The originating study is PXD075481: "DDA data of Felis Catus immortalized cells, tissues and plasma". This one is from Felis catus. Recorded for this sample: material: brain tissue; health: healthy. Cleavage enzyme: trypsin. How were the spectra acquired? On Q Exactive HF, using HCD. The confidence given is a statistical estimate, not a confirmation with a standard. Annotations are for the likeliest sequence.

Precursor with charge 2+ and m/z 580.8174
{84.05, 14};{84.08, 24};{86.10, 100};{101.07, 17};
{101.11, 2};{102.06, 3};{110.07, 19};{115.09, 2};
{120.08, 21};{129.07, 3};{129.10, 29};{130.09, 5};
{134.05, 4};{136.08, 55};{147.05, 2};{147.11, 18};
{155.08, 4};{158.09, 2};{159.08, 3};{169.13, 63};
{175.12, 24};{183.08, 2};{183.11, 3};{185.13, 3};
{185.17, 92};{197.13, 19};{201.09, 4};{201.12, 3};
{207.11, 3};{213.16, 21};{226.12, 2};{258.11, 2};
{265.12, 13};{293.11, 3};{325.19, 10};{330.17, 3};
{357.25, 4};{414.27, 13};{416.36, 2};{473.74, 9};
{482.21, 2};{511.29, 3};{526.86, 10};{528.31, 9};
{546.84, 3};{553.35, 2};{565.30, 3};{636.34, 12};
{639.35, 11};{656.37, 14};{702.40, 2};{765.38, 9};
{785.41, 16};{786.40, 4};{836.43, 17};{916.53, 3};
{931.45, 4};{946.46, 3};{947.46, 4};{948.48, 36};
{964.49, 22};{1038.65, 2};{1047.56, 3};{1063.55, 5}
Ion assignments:
m/z 147.11: y1
m/z 357.25: y3
m/z 414.27: y4
m/z 528.31: y5
m/z 656.37: y6
m/z 785.41: y7
m/z 948.48: y8
m/z 213.16: b2
m/z 129.10: y1-18
m/z 130.09: y1-17
m/z 511.29: y5-17
m/z 639.35: y6-17
m/z 931.45: y8-17
m/z 185.17: a2
m/z 155.08: int GP
m/z 258.11: int EQ
m/z 265.12: int YE-28
m/z 293.11: int YE
m/z 84.05: imm E-18
m/z 84.08: imm K-17
m/z 86.10: imm L/I
m/z 101.07: imm Q
m/z 101.11: imm K
m/z 102.06: imm E
m/z 136.08: imm Y
Best candidate: LVYEQNGPLK
How sure: confident
PTMs: none
Calculated mass: 1159.6237 Da
Precursor mass error: -3.0 ppm
Intensity explained: 62%
Source protein: Phosphatidylethanolamine-binding protein 1 (PEBP1, A0ABI7Z938)
Location: 166-175
Protein's organism: Felis catus
Peptide ends: one end was not made by the enzyme
Stretches of unproven order: L1-V2, P8-L9